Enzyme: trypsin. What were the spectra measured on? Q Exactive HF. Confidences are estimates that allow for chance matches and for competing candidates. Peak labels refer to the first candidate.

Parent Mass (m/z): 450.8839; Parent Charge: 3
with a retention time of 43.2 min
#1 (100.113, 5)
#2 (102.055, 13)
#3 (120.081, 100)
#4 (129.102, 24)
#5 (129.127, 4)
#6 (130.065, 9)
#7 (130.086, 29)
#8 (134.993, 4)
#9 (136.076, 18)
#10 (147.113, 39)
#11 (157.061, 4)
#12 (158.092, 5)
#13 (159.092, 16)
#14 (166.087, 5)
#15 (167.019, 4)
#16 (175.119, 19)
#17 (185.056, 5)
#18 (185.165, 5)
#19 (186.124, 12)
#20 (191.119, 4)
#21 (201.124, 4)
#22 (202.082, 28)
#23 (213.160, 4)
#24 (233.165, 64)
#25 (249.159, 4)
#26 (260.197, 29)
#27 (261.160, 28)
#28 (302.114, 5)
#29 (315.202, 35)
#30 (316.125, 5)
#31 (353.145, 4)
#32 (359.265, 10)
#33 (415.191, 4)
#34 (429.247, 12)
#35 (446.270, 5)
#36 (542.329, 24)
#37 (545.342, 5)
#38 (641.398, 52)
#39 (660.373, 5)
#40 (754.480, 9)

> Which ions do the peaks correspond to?
y1 (147.11), y2 (260.20), y3 (359.27), y4 (545.34), y5 (660.37), b2 (202.08), b3 (316.13), b4 (415.19), y1-H2O (129.10), y1-NH3 (130.09), b2-NH3 (185.06), immonium E (102.06), immonium W (159.09)

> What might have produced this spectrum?
* SNNVEM(ox)DWVLK (confident, 99%)

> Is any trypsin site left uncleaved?
It has none.

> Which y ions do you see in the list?
y1, y2, y3, y4 and y5.